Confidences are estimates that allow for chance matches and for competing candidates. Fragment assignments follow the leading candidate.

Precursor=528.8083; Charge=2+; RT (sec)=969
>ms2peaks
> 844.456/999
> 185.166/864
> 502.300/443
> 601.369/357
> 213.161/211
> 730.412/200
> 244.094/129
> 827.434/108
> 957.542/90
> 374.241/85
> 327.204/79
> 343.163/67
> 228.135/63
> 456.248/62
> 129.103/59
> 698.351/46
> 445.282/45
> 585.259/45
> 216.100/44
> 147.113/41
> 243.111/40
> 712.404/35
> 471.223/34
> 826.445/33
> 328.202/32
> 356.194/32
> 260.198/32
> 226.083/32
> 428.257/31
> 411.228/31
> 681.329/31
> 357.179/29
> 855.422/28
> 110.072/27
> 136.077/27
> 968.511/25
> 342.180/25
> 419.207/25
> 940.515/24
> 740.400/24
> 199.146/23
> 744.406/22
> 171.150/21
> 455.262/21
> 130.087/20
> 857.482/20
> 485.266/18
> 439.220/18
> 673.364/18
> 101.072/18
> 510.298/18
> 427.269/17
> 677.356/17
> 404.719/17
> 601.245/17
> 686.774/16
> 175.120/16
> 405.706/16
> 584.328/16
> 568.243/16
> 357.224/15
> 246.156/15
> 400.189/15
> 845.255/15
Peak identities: y(1) at 147.113, y(2) at 260.198, y(3) at 374.241, y(4) at 445.282, y(5) at 502.300, y(6) at 601.369, y(7) at 730.412, y(8) at 844.456, y(9) at 957.542, b(2) at 213.161, b(3) at 327.204, b(4) at 456.248, y(1)-H2O at 129.103, y(1)-NH3 at 130.087, y(4)-H2O at 427.269, y(4)-NH3 at 428.257, y(7)-H2O at 712.404, y(8)-H2O at 826.445, y(8)-NH3 at 827.434, y(9)-NH3 at 940.515, b(4)-NH3 at 439.220, a(2) at 185.166, int. NE-CO at 216.100, int. NE-H2O at 226.083, int. IN at 228.135, int. GAN at 243.111, int. NE at 244.094, int. VGAN at 342.180, int. NEV at 343.163, int. GANI at 356.194, int. INE at 357.179
Likeliest peptide: VINEVGANIK (prob. 99%)
Molecular formula: C46H81N13O15
Error: +4.3 ppm
Share of listed intensity explained: 85%
Precursor neutral mass: 1055.602 Da

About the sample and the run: This one is from Desulfofundulus sp. TPOSR. Recorded for this sample: strain: TPOSR (DSM 110707); genome: GCF_011393055.1; material: cells; treatment: lactate (20 mM) as electron donor; time: mid-exponential phase. Proteins were proteolysed with trypsin. Fragmentation by HCD; spectra measured on Orbitrap Exploris 480.